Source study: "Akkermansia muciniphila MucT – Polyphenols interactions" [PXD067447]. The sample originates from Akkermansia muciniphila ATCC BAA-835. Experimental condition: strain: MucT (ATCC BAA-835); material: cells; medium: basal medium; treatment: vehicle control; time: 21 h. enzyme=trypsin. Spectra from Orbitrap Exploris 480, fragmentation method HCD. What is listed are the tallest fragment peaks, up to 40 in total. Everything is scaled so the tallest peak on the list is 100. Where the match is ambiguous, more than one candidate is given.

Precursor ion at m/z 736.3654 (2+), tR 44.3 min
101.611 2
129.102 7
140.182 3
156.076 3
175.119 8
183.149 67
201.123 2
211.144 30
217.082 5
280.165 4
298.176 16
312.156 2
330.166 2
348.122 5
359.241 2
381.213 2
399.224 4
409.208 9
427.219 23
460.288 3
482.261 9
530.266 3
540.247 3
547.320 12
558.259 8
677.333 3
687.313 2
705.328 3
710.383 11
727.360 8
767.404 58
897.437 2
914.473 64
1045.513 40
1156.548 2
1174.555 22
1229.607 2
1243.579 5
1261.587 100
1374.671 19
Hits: {"PLSEMFGYSTAIR": "99%"}
Modifications: none; Monoisotopic mass: 1470.7177 Da; Explained intensity: 95%; Cleavages seen: 11 of 12
Peaks accounted for:
175.119  y1
183.149  a2
201.123  internal LS
211.144  b2
217.082  internal SE
280.165  b3-H2O
298.176  b3
312.156  internal LSE-H2O
330.166  internal LSE
348.122  internal SEM
359.241  y3
399.224  a4
409.208  b4-H2O
427.219  b4
460.288  y4
530.266  a5
540.247  b5-H2O
547.320  y5
558.259  b5
677.333  a6
687.313  b6-H2O
705.328  b6
710.383  y6
727.360  precursor-H2O^2
767.404  y7
914.473  y8
1045.513  y9
1156.548  y10-H2O
1174.555  y10
1243.579  y11-H2O
1261.587  y11
1374.671  y12